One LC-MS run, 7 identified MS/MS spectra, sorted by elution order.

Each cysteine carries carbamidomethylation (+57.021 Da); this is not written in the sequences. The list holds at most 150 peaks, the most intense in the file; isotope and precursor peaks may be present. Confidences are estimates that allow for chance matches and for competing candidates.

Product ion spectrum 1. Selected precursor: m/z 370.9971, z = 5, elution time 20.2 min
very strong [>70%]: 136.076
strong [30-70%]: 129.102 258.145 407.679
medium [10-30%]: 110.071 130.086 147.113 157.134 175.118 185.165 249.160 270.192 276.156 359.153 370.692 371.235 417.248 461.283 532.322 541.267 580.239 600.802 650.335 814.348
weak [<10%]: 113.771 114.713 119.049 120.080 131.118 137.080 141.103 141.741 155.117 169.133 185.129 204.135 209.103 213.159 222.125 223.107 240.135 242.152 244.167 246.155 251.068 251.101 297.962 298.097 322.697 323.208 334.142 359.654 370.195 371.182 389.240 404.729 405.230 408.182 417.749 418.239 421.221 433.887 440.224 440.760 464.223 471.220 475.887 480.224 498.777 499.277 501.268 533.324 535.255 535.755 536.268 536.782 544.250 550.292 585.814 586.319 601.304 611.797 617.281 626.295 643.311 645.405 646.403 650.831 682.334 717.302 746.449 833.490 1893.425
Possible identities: {"VLQCHKPVHAEYLEK": 0.99}
Share of listed intensity explained: 38%
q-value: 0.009
Measured neutral mass: 1849.949 Da
Residues the ladder does not order: V1-L2, Q3-H5, K6-H9
Assignments: 147.113 is y1, 276.156 is y2, 389.240 is y3, 405.230 is y10^3+, 213.159 is b2, 550.292 is b9^2+, 585.814 is b10^2+, 650.335 is b11^2+, 433.887 is b11^3+, 129.102 is y1-18, 130.086 is y1-17, 258.145 is y2-18, 323.208 is b3-18, 185.165 is a2, 110.071 is imm(H), 136.076 is imm(Y), 137.080 is imm(Y) isotope, 586.319 is b10^2+ isotope, 650.831 is b11^2+ isotope
Likely also present: ALIPHCSEGK (3+, m/z 371.19): 185.129 is b2, 204.135 is y2, 532.322 is b5, 580.239 is y5, 717.302 is y6, 814.348 is y7

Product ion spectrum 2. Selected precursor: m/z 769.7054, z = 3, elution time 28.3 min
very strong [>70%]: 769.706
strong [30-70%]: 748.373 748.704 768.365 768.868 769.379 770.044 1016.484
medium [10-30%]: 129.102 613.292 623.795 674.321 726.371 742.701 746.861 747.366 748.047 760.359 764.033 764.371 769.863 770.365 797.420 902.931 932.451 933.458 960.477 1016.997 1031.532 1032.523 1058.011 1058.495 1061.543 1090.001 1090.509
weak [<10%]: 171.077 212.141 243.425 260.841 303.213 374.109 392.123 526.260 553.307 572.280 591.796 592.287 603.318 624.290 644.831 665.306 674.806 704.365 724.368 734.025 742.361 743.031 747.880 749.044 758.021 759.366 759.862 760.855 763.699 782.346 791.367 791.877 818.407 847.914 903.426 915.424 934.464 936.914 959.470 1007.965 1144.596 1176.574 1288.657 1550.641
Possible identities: {"KM(ox)NISRQEQDTYALSSYTR": 0.99}
Share of listed intensity explained: 53%
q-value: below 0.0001
Organism: Mus musculus
Measured neutral mass: 2306.094 Da
Residues the ladder does not order: M2-N3, S5-Q9, S16-Y17, T18-R19
Assignments: 526.260 is y4, 613.292 is y5, 726.371 is y6, 797.420 is y7, 960.477 is y8, 1061.543 is y9, 1176.574 is y10, 902.931 is y15^2+, 959.470 is y16^2+, 1090.001 is y18^2+, 623.795 is b10^2+, 674.321 is b11^2+, 791.367 is b13^2+, 847.914 is b14^2+, 1016.484 is b17^2+, 212.141 is b2-64, 572.280 is b5-18, 665.306 is b11-18^2+, 746.861 is b12-18^2+, 1007.965 is b17-17^2+, 1058.011 is b18-18^2+, 1058.495 is b18-17^2+, 748.373 is precursor-64^3+, 763.699 is precursor-18^3+, 764.033 is precursor-17^3+, 769.706 is precursor^3+, 747.366 is b12-18^2+ isotope, 748.704 is precursor-64^3+ isotope, 749.044 is precursor-64^3+ 2nd isotope, 764.371 is precursor-17^3+ isotope, 770.044 is precursor^3+ isotope, 903.426 is y15^2+ isotope, 1090.509 is y18^2+ isotope

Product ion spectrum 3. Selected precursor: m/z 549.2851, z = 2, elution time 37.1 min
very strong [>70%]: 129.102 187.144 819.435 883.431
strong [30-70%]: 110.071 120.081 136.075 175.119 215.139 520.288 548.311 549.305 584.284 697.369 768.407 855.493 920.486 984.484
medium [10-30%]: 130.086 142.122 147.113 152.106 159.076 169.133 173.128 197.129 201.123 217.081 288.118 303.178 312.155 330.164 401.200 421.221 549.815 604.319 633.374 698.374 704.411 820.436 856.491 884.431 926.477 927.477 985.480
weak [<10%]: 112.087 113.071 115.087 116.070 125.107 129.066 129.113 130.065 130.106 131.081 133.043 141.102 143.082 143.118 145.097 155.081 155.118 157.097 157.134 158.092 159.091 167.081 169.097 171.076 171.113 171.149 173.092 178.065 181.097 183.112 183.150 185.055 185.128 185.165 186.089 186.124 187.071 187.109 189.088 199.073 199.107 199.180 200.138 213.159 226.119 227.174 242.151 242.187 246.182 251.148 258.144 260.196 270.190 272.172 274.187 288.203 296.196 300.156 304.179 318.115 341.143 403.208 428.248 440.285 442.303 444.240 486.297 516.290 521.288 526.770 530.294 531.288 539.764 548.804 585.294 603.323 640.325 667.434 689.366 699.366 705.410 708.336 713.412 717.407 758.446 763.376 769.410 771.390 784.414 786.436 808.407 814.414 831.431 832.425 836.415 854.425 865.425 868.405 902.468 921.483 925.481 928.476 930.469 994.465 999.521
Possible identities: {"LTDALYM(ox)VR": 0.99}
Share of listed intensity explained: 46%
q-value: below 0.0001
Measured neutral mass: 1096.556 Da
Residues the ladder does not order: none
Assignments: 175.119 is y1, 274.187 is y2, 421.221 is y3, 584.284 is y4, 697.369 is y5, 768.407 is y6, 883.431 is y7, 984.484 is y8, 215.139 is b2, 330.164 is b3, 401.200 is b4, 158.092 is y1-17, 403.208 is y3-18, 520.288 is y4-64, 633.374 is y5-64, 704.411 is y6-64, 819.435 is y7-64, 865.425 is y7-18, 920.486 is y8-64, 197.129 is b2-18, 312.155 is b3-18, 187.144 is a2, 288.118 is internal TDA, 300.156 is internal DAL, 112.087 is imm(R-17), 129.113 is imm(R), 136.075 is imm(Y), 521.288 is y4-64 isotope, 698.374 is y5 isotope, 705.410 is y6-64 isotope, 769.410 is y6 isotope, 820.436 is y7-64 isotope, 884.431 is y7 isotope, 921.483 is y8-64 isotope, 985.480 is y8 isotope

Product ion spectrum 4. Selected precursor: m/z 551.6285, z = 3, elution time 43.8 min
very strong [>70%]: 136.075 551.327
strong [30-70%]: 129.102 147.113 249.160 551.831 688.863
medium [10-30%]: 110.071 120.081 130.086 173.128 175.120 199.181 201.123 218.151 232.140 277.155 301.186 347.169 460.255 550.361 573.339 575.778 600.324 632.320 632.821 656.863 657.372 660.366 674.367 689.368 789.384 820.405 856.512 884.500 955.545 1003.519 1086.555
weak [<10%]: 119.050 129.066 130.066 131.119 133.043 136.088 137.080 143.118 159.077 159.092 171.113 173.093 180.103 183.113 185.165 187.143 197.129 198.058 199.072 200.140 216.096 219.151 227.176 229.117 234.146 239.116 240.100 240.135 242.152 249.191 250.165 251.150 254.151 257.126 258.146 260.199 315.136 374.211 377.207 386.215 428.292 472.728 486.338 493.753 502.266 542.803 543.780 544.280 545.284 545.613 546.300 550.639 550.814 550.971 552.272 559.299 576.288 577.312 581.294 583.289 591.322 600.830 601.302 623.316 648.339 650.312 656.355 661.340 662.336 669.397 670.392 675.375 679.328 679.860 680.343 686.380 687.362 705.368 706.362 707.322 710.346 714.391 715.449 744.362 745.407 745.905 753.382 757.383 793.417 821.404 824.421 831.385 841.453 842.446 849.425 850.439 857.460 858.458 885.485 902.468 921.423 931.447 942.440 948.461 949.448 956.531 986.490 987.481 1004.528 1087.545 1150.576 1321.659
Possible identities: {"YIILM(ox)TLQDRNEK": 0.99}
Share of listed intensity explained: 37%
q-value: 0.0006
Measured neutral mass: 1651.864 Da
Residues the ladder does not order: Q8-D9, R10-E12
Assignments: 147.113 is y1, 546.300 is y4, 789.384 is y6, 902.468 is y7, 1003.519 is y8, 502.266 is y8^2+, 575.778 is y9^2+, 632.320 is y10^2+, 688.863 is y11^2+, 745.407 is y12^2+, 277.155 is b2, 129.102 is y1-18, 130.086 is y1-17, 258.146 is y2-18, 130.066 is y2-17^2+, 986.490 is y8-17, 493.753 is y8-17^2+, 1086.555 is y9-64, 543.780 is y9-64^2+, 600.324 is y10-64^2+, 623.316 is y10-18^2+, 656.863 is y11-64^2+, 679.860 is y11-18^2+, 680.343 is y11-17^2+, 249.160 is a2, 374.211 is internal ILM(ox), 136.075 is imm(Y), 137.080 is imm(Y) isotope, 250.165 is a2 isotope, 544.280 is y9-64^2+ isotope, 600.830 is y10-64^2+ isotope, 632.821 is y10^2+ isotope, 689.368 is y11^2+ isotope, 745.905 is y12^2+ isotope, 1004.528 is y8 isotope

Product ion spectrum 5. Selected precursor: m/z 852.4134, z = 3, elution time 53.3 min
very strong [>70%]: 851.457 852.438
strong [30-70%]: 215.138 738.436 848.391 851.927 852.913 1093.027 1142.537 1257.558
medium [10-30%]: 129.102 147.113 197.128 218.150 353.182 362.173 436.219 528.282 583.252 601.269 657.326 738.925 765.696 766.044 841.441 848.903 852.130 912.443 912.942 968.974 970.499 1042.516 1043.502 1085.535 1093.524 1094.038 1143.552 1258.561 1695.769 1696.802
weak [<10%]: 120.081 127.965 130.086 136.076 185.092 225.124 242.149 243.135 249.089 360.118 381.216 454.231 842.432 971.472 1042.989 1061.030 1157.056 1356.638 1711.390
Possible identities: {"ELQTM(ox)LKPGGQVDGDEALEFYAK": 0.99}
Share of listed intensity explained: 57%
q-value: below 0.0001
Organism: Mus musculus
Measured neutral mass: 2554.218 Da
Residues the ladder does not order: E1-L2, P8-Q11, A17-L18
Assignments: 147.113 is y1, 218.150 is y2, 381.216 is y3, 528.282 is y4, 657.326 is y5, 841.441 is y7, 970.499 is y8, 1085.535 is y9, 1142.537 is y10, 1257.558 is y11, 1356.638 is y12, 1695.769 is y16, 848.391 is y16^2+, 912.443 is y17^2+, 968.974 is y18^2+, 1042.516 is y19^2+, 1093.027 is y20^2+, 1157.056 is y21^2+, 243.135 is b2, 129.102 is y1-18, 130.086 is y1-17, 1061.030 is y20-64^2+, 225.124 is b2-18, 353.182 is b3-18, 454.231 is b4-18, 601.269 is b5-18, 842.432 is b7-18, 1696.802 is b16-18, 215.138 is a2, 242.149 is internal LQ, 249.089 is internal TM(ox), 362.173 is internal TM(ox)L, 120.081 is imm(F), 136.076 is imm(Y), 912.942 is y17^2+ isotope, 1093.524 is y20^2+ isotope, 1258.561 is y11 isotope

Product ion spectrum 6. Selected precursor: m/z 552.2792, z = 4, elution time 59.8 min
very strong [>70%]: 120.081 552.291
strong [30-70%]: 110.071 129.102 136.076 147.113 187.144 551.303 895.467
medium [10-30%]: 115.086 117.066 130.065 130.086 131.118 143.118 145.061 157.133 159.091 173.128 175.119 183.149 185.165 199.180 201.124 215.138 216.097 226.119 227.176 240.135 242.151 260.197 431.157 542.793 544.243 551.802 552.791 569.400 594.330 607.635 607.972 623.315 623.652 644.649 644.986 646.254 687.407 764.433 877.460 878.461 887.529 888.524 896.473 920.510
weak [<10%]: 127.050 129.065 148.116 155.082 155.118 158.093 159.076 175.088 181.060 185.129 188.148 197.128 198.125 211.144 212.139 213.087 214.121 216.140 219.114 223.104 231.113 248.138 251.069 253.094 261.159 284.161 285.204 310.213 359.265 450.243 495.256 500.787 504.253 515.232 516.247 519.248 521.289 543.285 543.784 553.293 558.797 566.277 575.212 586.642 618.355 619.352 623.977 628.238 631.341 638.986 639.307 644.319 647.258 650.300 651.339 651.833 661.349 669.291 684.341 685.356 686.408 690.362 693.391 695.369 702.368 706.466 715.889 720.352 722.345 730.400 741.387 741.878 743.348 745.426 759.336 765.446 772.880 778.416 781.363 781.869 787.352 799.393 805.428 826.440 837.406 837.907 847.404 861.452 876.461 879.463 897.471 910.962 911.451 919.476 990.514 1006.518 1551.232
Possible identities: {"GSLQFEDKWDFM(ox)HPIVLK": 0.99}
Share of listed intensity explained: 26%
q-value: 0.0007
Organism: Mus musculus
Measured neutral mass: 2205.088 Da
Residues the ladder does not order: G1-S2, L3-Q4, E6-K8, W9-D10, F11-M12, P14-I15
Assignments: 147.113 is y1, 260.197 is y2, 359.265 is y3, 569.400 is y5, 285.204 is y5^2+, 706.466 is y6, 500.787 is y8^2+, 651.339 is y10^2+, 837.406 is y13^2+, 910.962 is y14^2+, 607.635 is y14^3+, 145.061 is b2, 129.102 is y1-18, 130.086 is y1-17, 127.050 is b2-18, 240.135 is b3-18, 516.247 is b5-17, 759.336 is b7-18, 117.066 is a2, 310.213 is internal PIV, 110.071 is imm(H), 120.081 is imm(F), 159.091 is imm(W), 148.116 is y1 isotope, 607.972 is y14^3+ isotope, 837.907 is y13^2+ isotope

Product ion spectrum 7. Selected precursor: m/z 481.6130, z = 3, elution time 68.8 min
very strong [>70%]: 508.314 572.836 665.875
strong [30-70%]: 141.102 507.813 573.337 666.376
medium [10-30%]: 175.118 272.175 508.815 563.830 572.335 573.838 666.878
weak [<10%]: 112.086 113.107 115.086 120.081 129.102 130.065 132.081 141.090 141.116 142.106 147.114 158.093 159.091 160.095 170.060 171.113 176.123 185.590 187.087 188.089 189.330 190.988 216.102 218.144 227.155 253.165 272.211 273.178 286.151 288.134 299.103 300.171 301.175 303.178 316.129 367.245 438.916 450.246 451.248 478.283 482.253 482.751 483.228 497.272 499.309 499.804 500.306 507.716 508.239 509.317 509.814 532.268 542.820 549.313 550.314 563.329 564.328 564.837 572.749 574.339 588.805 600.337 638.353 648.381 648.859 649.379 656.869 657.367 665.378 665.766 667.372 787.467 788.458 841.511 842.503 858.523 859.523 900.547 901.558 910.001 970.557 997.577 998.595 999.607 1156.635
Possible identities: {"LWEPLRVVFQR": 0.99}
Share of listed intensity explained: 21%
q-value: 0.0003
Measured neutral mass: 1441.817 Da
Residues the ladder does not order: P4-R6
Assignments: 175.118 is y1, 303.178 is y2, 450.246 is y3, 549.313 is y4, 648.381 is y5, 507.813 is y8^2+, 572.335 is y9^2+, 665.378 is y10^2+, 300.171 is b2, 158.093 is y1-17, 286.151 is y2-17, 900.547 is y7-17, 563.329 is y9-18^2+, 656.869 is y10-17^2+, 272.175 is a2, 367.245 is internal PLR, 112.086 is imm(R-17), 120.081 is imm(F), 159.091 is imm(W), 160.095 is imm(W) isotope, 176.123 is y1 isotope, 273.178 is a2 isotope, 550.314 is y4 isotope, 649.379 is y5 isotope, 657.367 is y10-17^2+ isotope

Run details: Species in the dataset: Homo sapiens and Mus musculus. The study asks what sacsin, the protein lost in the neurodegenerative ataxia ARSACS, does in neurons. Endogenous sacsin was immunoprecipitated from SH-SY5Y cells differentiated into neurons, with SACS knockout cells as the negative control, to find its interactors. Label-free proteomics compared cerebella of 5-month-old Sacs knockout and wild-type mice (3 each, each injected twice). Experimental condition: strain: C57BL/6; material: cerebellum; genotype: Sacs knockout; extract: whole tissue lysate (8 M urea); method: Orbitrap Exploris 480. Digestion: trypsin. Fragmentation method: HCD.